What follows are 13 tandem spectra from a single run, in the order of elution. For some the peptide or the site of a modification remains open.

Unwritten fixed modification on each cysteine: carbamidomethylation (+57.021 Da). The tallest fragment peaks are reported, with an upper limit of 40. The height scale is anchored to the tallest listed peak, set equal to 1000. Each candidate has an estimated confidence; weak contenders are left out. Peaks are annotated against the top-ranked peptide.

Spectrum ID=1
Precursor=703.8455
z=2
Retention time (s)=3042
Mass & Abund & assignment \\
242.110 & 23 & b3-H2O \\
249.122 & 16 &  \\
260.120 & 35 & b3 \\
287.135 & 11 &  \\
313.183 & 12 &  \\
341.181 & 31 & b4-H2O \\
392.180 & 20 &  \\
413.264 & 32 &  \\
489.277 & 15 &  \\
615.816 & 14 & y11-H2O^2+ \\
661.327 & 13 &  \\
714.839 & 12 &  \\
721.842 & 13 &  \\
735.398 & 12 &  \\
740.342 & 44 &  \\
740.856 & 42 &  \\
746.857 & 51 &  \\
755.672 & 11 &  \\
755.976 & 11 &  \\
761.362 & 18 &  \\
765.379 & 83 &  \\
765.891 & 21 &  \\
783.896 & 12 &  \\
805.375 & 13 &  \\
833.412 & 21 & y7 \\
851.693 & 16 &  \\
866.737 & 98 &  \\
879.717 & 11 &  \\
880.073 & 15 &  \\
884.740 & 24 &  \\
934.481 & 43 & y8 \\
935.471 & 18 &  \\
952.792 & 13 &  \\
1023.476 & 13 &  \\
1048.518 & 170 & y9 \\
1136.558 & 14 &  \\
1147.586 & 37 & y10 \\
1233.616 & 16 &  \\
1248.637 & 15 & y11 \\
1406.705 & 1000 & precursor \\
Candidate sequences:
* SATVNTELSDLEK	very likely

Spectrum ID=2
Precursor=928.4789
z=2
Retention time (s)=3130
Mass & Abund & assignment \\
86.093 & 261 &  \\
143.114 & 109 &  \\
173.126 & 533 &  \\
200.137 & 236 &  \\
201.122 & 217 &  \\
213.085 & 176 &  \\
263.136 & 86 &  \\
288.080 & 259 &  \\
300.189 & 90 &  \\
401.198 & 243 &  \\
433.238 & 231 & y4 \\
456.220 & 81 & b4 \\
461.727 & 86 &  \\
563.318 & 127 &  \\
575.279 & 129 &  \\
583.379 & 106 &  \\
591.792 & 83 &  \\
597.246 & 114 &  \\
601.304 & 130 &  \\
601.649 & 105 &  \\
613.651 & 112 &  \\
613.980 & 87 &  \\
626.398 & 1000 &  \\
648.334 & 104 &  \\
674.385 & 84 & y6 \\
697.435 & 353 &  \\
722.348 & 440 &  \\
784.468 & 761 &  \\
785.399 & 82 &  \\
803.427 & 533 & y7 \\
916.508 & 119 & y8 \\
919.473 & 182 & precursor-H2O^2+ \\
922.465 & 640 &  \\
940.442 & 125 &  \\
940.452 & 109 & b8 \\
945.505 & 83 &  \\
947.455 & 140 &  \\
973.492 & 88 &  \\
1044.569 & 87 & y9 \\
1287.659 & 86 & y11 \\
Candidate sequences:
* QAQQIENQIEQIGTQK	very likely

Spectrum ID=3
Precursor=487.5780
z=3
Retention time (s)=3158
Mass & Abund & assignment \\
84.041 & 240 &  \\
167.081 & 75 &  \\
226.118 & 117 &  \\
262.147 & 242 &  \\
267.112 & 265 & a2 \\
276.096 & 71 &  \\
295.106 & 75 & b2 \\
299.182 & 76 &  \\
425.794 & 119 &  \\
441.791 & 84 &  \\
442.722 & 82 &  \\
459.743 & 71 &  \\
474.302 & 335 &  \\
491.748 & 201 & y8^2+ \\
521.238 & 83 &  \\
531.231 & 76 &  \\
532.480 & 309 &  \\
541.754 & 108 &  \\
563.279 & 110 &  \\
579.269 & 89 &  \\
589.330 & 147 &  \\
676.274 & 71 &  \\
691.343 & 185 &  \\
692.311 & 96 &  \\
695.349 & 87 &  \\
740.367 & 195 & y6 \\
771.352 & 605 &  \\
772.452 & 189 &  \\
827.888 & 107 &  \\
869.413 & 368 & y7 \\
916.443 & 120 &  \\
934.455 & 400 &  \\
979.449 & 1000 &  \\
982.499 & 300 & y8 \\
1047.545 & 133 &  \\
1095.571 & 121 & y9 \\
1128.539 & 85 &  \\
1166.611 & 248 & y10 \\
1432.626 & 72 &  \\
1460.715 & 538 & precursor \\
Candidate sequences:
* MYAIIEDEHLAR	very likely

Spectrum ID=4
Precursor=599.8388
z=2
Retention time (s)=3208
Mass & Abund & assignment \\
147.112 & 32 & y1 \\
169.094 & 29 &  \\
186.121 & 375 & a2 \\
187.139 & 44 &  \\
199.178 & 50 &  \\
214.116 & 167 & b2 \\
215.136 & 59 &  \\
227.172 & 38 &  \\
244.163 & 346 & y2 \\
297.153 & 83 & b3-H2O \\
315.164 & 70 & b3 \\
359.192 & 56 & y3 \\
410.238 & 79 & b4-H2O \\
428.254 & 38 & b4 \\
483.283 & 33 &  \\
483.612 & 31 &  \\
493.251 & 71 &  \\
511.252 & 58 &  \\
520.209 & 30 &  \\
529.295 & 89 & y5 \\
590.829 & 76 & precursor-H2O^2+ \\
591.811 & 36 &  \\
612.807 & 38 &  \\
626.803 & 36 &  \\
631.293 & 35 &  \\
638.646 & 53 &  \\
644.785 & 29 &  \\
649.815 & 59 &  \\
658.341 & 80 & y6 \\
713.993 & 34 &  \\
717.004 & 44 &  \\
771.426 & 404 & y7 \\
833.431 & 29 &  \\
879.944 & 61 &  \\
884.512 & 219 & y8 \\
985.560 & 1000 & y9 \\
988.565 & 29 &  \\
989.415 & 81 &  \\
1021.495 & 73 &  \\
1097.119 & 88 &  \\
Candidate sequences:
* NVTIIEGIDPK	near certain

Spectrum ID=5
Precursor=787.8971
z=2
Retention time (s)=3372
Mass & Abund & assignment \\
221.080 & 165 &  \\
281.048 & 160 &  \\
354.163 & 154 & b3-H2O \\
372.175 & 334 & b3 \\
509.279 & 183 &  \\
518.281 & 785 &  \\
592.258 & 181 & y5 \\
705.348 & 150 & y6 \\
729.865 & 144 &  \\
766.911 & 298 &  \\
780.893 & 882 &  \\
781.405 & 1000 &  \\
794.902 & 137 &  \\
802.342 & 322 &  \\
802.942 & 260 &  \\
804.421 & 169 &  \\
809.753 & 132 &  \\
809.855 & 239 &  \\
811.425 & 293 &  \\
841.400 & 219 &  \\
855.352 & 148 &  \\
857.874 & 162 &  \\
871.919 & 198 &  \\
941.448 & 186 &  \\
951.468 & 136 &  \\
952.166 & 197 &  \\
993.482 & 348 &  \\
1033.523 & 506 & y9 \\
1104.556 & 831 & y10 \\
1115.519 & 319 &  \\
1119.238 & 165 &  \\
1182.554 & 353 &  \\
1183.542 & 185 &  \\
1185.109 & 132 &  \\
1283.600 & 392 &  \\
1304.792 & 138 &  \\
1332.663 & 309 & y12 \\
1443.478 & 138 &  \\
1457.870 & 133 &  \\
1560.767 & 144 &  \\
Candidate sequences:
* ELEVATNLLNSDEK	very likely

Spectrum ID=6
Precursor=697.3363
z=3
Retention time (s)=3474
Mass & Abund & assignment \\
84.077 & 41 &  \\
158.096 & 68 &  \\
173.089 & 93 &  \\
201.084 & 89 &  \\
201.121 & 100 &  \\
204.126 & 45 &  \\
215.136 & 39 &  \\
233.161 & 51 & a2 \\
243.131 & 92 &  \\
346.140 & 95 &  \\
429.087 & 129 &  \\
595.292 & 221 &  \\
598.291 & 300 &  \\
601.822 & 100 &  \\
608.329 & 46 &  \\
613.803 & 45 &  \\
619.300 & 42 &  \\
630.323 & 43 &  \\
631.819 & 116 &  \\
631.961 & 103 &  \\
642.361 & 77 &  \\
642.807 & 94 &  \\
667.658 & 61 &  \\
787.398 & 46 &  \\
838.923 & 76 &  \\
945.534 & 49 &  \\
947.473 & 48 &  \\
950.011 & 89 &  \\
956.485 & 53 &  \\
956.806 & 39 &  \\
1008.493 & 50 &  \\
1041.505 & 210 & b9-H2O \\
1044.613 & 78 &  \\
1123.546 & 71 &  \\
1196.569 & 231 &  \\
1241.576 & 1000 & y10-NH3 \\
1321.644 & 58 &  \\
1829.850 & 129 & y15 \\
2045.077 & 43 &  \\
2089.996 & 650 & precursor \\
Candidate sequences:
* FINDDINNISIHQDEFR	toss-up

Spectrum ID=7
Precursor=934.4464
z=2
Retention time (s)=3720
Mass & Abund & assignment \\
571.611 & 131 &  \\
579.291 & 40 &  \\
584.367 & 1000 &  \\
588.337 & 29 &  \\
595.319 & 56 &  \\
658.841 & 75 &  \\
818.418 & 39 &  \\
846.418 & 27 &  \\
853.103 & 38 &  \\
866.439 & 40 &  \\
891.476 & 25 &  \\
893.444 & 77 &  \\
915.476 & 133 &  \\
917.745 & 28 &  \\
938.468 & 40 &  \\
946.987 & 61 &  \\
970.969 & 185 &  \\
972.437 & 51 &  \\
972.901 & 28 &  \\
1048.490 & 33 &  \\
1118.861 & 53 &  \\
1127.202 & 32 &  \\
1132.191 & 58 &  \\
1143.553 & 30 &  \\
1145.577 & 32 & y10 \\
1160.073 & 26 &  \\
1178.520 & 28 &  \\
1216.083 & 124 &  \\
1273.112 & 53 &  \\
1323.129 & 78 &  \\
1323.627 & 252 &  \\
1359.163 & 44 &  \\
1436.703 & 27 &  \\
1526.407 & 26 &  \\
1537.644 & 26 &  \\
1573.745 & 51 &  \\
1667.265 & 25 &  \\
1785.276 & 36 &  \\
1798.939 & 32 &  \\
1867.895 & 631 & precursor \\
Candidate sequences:
* ETSEYILDVAEENSIR	toss-up

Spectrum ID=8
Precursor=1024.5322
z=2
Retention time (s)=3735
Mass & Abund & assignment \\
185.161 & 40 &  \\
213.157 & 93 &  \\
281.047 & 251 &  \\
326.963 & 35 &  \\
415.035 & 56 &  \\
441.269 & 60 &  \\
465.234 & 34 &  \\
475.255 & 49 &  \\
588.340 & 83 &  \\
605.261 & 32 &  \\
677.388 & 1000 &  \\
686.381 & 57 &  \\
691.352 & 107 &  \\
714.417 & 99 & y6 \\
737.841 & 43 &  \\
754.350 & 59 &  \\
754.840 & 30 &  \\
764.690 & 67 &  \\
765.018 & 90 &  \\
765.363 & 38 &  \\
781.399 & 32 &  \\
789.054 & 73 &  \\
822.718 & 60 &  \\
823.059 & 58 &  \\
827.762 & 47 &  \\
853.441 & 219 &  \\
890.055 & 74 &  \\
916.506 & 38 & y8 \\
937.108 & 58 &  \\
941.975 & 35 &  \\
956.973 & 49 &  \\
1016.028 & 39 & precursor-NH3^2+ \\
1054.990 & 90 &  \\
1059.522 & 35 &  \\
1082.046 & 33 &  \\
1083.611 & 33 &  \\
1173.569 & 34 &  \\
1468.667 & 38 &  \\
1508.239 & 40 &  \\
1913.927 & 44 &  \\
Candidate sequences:
* VAVDTGNGAAYLTTPELLSR	toss-up

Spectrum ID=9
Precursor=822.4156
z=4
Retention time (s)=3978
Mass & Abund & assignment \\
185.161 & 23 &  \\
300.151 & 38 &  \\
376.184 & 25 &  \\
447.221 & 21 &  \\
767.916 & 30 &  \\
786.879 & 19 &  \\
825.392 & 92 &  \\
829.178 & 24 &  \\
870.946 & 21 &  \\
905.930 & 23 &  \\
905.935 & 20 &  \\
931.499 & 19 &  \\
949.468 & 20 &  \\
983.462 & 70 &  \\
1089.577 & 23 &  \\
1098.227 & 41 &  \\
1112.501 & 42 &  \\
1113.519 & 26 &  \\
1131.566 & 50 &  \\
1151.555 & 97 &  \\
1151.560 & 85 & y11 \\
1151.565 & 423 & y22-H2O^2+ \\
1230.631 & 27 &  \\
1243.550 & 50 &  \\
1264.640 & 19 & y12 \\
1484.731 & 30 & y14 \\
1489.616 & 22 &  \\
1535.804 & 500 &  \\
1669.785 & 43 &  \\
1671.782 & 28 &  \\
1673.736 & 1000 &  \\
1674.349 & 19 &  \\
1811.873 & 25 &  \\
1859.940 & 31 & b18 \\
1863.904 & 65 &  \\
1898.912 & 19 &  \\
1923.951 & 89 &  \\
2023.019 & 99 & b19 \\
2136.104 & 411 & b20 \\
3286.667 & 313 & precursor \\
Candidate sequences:
* IVPDVVTDQTAAHDLNLGYIPEGYTVESAAK	toss-up

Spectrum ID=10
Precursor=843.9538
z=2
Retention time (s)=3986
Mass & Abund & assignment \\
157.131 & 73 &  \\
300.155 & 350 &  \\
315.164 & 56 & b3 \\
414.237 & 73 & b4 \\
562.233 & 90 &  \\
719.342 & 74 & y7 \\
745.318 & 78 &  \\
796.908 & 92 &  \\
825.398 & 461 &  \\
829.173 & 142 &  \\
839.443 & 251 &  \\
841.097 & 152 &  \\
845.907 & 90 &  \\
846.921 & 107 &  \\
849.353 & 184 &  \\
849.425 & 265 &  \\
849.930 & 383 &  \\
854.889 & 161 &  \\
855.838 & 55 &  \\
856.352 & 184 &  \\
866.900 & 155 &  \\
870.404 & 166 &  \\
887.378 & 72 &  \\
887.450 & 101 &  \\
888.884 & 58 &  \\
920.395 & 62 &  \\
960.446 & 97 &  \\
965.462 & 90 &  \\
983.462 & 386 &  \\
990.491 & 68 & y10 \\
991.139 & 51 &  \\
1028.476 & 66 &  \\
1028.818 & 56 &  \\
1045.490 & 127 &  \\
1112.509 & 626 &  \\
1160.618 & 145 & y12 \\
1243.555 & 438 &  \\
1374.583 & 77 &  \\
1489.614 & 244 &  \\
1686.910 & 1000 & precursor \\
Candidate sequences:
* NSIVIGIASLPMASEGK	very likely

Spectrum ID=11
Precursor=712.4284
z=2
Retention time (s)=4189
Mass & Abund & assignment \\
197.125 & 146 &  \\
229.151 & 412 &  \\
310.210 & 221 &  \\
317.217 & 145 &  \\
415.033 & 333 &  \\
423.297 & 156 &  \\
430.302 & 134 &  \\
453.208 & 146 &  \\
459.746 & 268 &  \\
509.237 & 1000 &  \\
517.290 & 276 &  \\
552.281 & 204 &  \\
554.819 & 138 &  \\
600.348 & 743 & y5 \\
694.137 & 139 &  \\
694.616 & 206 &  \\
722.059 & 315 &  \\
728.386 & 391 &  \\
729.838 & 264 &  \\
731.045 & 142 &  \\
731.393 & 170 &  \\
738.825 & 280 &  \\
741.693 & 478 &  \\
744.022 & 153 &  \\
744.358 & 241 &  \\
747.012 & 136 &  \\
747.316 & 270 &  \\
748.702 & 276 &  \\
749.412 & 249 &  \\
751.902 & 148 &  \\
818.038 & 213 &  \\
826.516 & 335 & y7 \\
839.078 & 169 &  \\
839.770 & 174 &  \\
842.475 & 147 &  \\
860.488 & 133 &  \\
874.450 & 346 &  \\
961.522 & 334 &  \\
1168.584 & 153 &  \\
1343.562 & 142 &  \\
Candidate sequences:
* LLEEILIPSLQR	toss-up

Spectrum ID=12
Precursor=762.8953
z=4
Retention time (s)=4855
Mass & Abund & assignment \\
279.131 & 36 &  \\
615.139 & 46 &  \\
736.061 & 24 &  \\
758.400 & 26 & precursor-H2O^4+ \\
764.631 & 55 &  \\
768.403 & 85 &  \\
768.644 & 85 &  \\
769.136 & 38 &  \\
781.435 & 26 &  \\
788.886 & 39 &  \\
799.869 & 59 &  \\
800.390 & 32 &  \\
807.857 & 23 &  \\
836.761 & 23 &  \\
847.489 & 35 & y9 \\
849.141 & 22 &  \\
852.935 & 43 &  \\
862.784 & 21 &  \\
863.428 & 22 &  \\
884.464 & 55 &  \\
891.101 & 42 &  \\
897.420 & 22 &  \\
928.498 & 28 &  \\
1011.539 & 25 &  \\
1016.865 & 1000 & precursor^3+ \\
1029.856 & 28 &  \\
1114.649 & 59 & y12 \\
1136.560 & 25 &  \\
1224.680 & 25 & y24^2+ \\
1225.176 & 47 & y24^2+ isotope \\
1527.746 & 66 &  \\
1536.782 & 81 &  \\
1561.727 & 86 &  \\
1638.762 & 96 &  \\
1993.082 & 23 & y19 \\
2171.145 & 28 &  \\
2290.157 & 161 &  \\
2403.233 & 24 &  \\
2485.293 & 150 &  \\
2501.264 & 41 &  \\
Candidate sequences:
* EQDLDPVSTAVHWVTQQPGITSAIIGASK	toss-up

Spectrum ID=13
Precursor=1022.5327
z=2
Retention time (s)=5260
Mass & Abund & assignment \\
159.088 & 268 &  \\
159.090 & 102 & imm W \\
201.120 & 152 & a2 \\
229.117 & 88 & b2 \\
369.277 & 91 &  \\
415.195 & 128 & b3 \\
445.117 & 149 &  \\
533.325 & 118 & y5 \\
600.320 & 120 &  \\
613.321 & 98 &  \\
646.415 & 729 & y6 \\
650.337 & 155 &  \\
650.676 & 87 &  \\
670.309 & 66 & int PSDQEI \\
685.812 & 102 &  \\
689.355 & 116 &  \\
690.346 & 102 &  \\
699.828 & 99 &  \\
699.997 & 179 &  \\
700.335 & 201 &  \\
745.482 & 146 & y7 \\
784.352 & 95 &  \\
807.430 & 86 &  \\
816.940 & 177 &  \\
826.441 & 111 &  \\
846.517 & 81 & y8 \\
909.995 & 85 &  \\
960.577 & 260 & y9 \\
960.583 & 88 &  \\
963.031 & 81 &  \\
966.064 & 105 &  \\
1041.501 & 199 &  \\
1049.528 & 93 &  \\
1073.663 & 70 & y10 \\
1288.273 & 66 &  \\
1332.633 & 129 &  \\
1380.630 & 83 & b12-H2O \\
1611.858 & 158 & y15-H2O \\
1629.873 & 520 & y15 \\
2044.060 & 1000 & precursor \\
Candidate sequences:
* DIWPSDQEINTVISSVLK	very likely

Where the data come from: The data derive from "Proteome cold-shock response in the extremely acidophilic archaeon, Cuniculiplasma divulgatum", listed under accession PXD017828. Species sampled: Cuniculiplasma divulgatum. Recorded for this sample: strain: S5 (JCM 30642T); material: cells; medium: modified DSMZ medium 88. Proteolysis was carried out with trypsin.